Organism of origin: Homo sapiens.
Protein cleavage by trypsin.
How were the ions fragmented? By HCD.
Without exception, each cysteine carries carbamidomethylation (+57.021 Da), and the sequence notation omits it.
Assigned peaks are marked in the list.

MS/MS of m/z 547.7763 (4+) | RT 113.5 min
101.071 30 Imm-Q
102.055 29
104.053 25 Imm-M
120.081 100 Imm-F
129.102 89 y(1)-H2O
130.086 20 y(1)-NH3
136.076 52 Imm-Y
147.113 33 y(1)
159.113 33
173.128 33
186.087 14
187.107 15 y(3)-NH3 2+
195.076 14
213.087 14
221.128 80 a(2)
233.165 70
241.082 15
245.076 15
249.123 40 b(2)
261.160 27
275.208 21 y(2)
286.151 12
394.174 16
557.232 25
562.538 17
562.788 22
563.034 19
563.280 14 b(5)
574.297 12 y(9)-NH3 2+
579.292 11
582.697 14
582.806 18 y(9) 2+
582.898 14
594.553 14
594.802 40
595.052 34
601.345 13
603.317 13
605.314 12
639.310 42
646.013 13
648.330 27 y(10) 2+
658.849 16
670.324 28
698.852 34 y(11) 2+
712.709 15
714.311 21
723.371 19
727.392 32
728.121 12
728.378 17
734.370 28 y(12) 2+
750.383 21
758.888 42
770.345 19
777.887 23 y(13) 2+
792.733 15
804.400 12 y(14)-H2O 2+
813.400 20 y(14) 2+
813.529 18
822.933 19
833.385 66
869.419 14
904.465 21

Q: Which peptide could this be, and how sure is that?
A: TFVSQASATMQQYAQRDKK
How sure: almost certain